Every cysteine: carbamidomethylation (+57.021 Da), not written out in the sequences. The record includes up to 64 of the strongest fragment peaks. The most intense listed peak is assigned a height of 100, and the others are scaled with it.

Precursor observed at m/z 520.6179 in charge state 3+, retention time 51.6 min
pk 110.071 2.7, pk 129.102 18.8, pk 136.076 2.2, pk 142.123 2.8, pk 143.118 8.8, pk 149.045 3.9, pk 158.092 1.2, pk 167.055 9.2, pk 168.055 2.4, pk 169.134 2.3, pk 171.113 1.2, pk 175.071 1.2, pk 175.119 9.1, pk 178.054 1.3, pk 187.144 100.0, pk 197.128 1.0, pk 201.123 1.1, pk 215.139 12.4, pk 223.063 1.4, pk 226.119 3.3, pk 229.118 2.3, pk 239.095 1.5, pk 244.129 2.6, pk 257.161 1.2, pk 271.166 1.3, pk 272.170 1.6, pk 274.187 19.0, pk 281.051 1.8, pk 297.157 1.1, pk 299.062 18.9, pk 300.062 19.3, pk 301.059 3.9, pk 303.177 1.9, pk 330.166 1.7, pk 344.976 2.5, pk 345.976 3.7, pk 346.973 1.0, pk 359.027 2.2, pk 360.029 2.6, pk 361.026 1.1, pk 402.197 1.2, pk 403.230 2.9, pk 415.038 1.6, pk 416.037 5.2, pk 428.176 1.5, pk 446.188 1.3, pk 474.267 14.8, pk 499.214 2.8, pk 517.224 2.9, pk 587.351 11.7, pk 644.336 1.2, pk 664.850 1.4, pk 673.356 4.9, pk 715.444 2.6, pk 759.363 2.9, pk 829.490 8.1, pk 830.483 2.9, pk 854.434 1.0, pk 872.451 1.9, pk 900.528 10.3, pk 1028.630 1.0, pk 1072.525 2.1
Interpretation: TLDSDKANKLAEVR
Probability correct: 0.99
Runners-up: n/a
Calculated monoisotopic mass: 1558.8315 Da; Precursor error: +0.2 ppm; Cleavages seen: 11 of 13; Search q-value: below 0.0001; Species: Leishmania tarentolae; Neutral mass: 1558.832 Da; Order taken from the database: T1-L2, S4-D5
Assignments:
y1-NH3	158.09
y1	175.12
a2	187.14
b2-H2O	197.13
int(LD-CO)	201.12
b2	215.14
int(LD)	229.12
int(DK)	244.13
y2-NH3	257.16
y2	274.19
b3	330.17
int(SDKA)	402.20
y3	403.23
int(DSDK)	446.19
y4	474.27
y5	587.35
y12-NH3²⁺	664.85
y12²⁺	673.36
y6	715.44
y7	829.49
y8	900.53
y9	1028.63

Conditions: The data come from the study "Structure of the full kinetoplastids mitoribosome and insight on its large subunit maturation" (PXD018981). Species listed for the study: Leishmania tarentolae and Trypanosoma cruzi cruzi. Protease for the digest: trypsin. How were the spectra acquired? On Q Exactive, using HCD.